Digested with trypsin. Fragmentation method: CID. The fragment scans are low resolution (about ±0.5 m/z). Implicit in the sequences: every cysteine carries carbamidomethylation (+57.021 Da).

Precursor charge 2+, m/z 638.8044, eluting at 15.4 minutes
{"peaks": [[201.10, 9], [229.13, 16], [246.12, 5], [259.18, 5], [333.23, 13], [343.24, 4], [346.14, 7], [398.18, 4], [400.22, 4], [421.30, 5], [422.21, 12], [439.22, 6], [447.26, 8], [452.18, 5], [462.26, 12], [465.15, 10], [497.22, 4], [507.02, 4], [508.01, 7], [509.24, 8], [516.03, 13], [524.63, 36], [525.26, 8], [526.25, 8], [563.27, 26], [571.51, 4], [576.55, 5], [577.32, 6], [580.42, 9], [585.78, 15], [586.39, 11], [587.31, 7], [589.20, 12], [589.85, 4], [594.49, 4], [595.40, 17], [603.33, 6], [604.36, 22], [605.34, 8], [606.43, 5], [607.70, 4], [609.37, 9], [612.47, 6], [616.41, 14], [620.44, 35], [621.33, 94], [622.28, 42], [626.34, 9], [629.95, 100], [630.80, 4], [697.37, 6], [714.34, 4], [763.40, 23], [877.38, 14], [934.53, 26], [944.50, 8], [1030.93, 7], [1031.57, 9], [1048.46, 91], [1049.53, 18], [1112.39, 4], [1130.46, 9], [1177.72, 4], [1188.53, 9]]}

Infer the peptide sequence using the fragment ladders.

The precursor is at m/z 638.8044, its charge is 2+, and its neutral mass is 1275.594 Da.

Series: y; read from: C-terminus; start: water plus a proton (19.018):
y2 246.12: +227.10 = perhaps A + R, or K/Q + V, or L/I + N (order unknown)
y3 333.23: +87.11 = S
y4 462.26: +129.03 = E
y5 563.27: +101.01 = T
y7 763.40: +200.13 = perhaps A + E, or L/I + S, or T + V (order unknown)
y8 877.38: +113.98 = N
y9 934.53: +57.15 = G
y10 1048.46: +113.93 = N
MH+ minus the last y ion: 228.14 = perhaps D + L/I, or E + V, or M + P, or N + N (order unknown)

b ions: N-terminus first, starting mass one proton (1.007):
b2 229.13: +228.12 = perhaps D + L/I, or E + V, or M + P, or N + N (order unknown)
b3 343.24: +114.11 = N
b4 400.22: +56.98 = G
b? 714.34: +314.12 = perhaps K/Q + W (order unknown)
b? 944.50: +230.16 = perhaps D + D, or E + T, or M + V (order unknown)
b? 1130.46: +185.96 = perhaps W, or A + D, or E + G, or S + V (order unknown)
Gap between the last b ion and the whole peptide (MH+, less water): 128.13 = K/Q

Between the cleavages of b 1130.46 and y 246.12, by the precursor mass: 98.97 = V

These steps get as far as (228.12 Da)NGN(200.13 Da)TESV(K/Q), leaving the gaps open.

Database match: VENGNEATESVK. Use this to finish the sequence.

228.12 Da is VE, whose residues add up to 228.111.
200.13 Da is EA, whose residues add up to 200.080.
The whole peptide comes to 1275.594 Da, against 1275.594 measured.

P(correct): 99%
Assigned peaks: 629.95 -> precursor-18(2+); 1048.46 -> y10; 524.63 -> y10(2+); 563.27 -> y5; 934.53 -> y9; 763.40 -> y7; 1049.53 -> y10 isotope; 229.13 -> b2; 616.41 -> y6-18; 877.38 -> y8; 333.23 -> y3; 462.26 -> y4; 589.20 -> y11(2+); 580.42 -> y11-18(2+); 1031.57 -> b10 or y10-17; 201.10 -> a2; 626.34 -> b6-17; 1130.46 -> b11; 944.50 -> b9; 439.22 -> y8(2+); 697.37 -> b7-17; 246.12 -> y2; 400.22 -> b4; 343.24 -> b3; 714.34 -> b7; 497.22 -> b5-17